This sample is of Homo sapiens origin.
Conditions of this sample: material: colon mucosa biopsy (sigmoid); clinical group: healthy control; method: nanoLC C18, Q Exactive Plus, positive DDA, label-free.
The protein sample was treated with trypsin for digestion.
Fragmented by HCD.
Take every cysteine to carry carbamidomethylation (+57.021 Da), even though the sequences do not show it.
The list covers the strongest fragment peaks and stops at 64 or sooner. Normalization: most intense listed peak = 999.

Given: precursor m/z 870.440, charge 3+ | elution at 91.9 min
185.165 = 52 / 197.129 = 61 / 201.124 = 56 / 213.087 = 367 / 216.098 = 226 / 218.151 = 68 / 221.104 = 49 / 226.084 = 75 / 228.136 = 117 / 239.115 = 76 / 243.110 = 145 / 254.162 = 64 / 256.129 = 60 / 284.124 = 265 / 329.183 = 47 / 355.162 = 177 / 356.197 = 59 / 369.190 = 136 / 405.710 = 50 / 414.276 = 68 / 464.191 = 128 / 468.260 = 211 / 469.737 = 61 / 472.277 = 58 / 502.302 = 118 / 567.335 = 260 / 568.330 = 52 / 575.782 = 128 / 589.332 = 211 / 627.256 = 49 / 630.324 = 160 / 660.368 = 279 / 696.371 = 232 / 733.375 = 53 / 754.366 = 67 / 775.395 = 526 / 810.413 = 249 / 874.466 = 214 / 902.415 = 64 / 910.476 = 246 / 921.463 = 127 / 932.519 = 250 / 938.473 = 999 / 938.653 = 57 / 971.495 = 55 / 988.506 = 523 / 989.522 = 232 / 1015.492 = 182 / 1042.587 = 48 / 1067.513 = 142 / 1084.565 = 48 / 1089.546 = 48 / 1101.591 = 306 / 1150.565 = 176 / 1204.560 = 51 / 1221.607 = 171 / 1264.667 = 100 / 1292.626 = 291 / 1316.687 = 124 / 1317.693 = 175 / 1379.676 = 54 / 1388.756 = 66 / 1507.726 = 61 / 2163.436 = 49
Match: RPDVVENQPDAASQLNVDASGNLAK isolated at M+1
Certainty: highly likely, 90%
Other candidates: -
Modified residues: none | Calculated monoisotopic mass: 2607.2889 Da | Explained intensity: 77% | Backbone bonds with an ion: 19 of 24 | Precursor neutral mass: 2608.298 Da (M+1 peak)
Peak assignments: 201.12 = y2-NH3, 213.09 = internal PD, 216.10 = internal SQ, 218.15 = y2, 228.14 = internal LN, 243.11 = internal NQ, 254.16 = b2, 284.12 = internal PDA, 329.18 = internal SQL, 355.16 = internal PDAA, 356.20 = internal QLN, 369.19 = b3, 405.71 = b7 2+, 468.26 = b4, 469.74 = b8 2+, 502.30 = y5, 567.34 = b5, 575.78 = b10 2+, 589.33 = y6, 660.37 = y7, 696.37 = b6, 754.37 = b14 2+, 775.40 = y8, 810.41 = b7, 874.47 = y9, 910.48 = a8, 938.47 = b8, 971.50 = y10-NH3, 988.51 = y10, 1084.57 = y11-NH3, 1101.59 = y11, 1150.57 = b10, 1204.56 = b11-NH3, 1221.61 = b11, 1292.63 = b12, 1316.69 = y13, 1317.69 = y13 13C, 1379.68 = b13, 1507.73 = b14